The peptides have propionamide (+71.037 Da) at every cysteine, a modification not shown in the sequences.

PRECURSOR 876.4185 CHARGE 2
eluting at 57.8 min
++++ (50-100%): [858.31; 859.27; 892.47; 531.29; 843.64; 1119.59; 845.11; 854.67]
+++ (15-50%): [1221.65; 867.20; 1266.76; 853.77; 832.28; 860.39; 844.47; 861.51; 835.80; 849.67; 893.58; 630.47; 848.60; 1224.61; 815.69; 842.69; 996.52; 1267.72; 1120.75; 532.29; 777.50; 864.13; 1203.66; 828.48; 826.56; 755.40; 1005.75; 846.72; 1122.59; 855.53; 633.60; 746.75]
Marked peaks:
mz,ion
531.29,y5+
630.47,y6+
777.50,y7+
892.47,y8+
1005.75,y9+
1119.59,y10+
1266.76,y11+
1122.59,b10+
1221.65,b11+
1203.66,b11-H2O+
867.20,parent-H2O++
532.29,y5+ 13C
893.58,y8+ 13C
1120.75,y10+ 13C
1267.72,y11+ 13C
Putative IDs:
* GSDILM(ox)NIDM(ox)VGNNVK 0.99
Modified residues: oxidation on M6 and oxidation on M10
Elemental formula: C71H122N20O27S2
Theoretical neutral mass: 1750.8230 Da
Precursor mass error: -0.3 ppm
Share of listed intensity explained: 37%
Bonds covered: 7 of 15
Protein match: Regulatory protease, U62 family (CD630_28670, Q183V5)
Residues: 413-428
Neutral mass: 1750.822 Da

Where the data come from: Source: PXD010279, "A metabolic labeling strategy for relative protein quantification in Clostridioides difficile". The sample was prepared from Clostridioides difficile 630. The sample: strain: 630Δerm; material: cells; extract: cytosolic protein fraction; medium: brain heart infusion (BHI) complex medium; time: late exponential phase; internal standard: 15N-labelled cells grown on 15N-CDCM. enzyme=trypsin. The instrument in this experiment was LTQ Orbitrap Velos; ions were fragmented by CID. Low-resolution MS/MS; allow 0.5 m/z on fragment masses.